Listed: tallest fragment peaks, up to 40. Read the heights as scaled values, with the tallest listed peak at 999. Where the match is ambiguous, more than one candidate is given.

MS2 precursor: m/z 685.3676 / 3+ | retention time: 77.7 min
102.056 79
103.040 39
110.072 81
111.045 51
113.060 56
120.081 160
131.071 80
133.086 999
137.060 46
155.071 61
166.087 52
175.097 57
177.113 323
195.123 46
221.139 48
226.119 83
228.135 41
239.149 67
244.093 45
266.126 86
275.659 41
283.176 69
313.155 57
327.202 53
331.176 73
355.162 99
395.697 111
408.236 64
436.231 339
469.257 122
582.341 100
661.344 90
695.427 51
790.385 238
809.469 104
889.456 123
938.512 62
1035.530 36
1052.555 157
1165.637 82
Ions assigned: y1 +F 166.087 | y2 +F 313.155 | y3 +R 469.257 | y4 +L 582.341 | y5 +L 695.427 | y6 +N 809.469 | y7 +E 938.512 | y8 +N 1052.555 | y9 +L 1165.637 | b2 +HQ 266.126 | b4 +GL 436.231 | b6 +PQ 661.344 | b6(2+) 331.176 | b7 +E 790.385 | b7(2+) 395.697 | b8 +V 889.456 | y8-NH3 1035.530 | a4 408.236 | PQ internal 226.119 | LN internal 228.135 | NE internal 244.093 | VLN internal 327.202 | PQE internal 355.162 | immonium E 102.056 | immonium H 110.072 | immonium F 120.081
Proposed peptides:
* HQGLPQEVLNENLLRFF | 0.99
Modified residues: none
Chemical formula: C94H144N26O26
Calculated mass: 2053.0745 Da
Precursor mass error: +3.1 ppm
Bond coverage: 13 of 16
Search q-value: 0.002
Source protein: Alpha-S1-casein (CSN1S1, P02662)
Neutral mass: 2053.081 Da
Specificity: one end was not made by the enzyme

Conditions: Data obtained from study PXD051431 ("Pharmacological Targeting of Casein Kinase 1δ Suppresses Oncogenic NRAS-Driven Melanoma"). The sample was obtained from Homo sapiens. Sample conditions: strain: SK-MEL-103; material: cells; treatment: bait: empty vector (FLAG-S); extract: tandem affinity purification (anti-FLAG then S-protein). Peptides were generated by digestion with trypsin. Peptides were fragmented with HCD and the spectra were recorded on Q Exactive.